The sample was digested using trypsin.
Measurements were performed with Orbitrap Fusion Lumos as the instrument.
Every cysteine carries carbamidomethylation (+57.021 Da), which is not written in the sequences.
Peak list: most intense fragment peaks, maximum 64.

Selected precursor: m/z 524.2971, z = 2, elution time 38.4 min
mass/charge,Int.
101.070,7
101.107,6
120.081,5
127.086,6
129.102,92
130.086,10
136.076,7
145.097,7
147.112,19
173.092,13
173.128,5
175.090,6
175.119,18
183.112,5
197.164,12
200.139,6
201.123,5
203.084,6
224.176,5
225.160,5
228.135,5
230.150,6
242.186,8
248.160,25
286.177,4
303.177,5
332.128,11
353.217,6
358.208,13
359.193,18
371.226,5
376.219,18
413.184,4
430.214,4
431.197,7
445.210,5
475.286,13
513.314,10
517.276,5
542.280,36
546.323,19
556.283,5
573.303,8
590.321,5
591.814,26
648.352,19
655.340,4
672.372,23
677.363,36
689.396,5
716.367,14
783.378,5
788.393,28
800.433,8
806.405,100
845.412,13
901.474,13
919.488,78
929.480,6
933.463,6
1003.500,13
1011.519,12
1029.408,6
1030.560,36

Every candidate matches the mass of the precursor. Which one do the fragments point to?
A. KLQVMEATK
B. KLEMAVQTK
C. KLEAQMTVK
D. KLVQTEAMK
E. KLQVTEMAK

Option B, KLEMAVQTK.

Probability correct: 99%
Ion assignments: 101.070 imm(Q) | 101.107 a1 | 129.102 y1-H2O | 130.086 y1-NH3 | 147.112 y1 | 175.090 internal-MA-CO | 200.139 internal-VQ-CO | 203.084 internal-MA | 224.176 b2-H2O | 225.160 b2-NH3 | 228.135 internal-VQ | 230.150 y2-H2O | 242.186 b2 | 248.160 y2 | 332.128 internal-EMA | 353.217 b3-H2O | 358.208 y3-H2O | 359.193 y3-NH3 | 371.226 b3 | 376.219 y3 | 430.214 internal-MAVQ | 431.197 internal-EMAV | 445.210 internal-LEMA | 475.286 y4 | 546.323 y5 | 556.283 b5-NH3 | 573.303 b5 | 655.340 b6-NH3 | 672.372 b6 | 677.363 y6 | 788.393 y7-H2O | 800.433 b7 | 806.405 y7 | 901.474 b8 | 919.488 y8